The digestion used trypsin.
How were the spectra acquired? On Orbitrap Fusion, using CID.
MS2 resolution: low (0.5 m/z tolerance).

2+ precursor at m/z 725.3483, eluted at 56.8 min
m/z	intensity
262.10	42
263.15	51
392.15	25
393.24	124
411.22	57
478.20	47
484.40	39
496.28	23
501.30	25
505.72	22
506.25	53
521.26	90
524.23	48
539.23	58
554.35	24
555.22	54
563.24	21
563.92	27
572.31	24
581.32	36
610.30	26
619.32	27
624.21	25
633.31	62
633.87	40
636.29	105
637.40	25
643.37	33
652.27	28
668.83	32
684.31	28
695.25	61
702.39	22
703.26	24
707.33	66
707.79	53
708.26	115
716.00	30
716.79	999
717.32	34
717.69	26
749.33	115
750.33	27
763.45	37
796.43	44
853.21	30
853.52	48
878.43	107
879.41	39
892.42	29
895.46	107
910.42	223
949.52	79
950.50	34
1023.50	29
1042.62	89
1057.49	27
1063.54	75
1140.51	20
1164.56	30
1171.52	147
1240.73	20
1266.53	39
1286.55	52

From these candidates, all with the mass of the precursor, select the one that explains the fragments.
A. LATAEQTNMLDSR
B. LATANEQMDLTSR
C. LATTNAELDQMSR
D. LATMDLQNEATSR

C, which is LATTNAELDQMSR.

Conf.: 99%
Marked peaks: 262.10 (y2); 393.24 (y3); 521.26 (y4); 636.29 (y5); 749.33 (y6); 878.43 (y7); 949.52 (y8); 1063.54 (y9); 1164.56 (y10); 633.31 (y11(2+)); 668.83 (y12(2+)); 501.30 (b5); 572.31 (b6); 1057.49 (b10); 619.32 (y5-NH3); 484.40 (b5-NH3); 554.35 (b6-H2O); 555.22 (b6-NH3); 684.31 (b7-NH3); 796.43 (b8-H2O); 1171.52 (b11-NH3); 716.79 (precursor-H2O(2+)); 637.40 (y5 iso1); 750.33 (y6 iso1); 879.41 (y7 iso1); 950.50 (y8 iso1)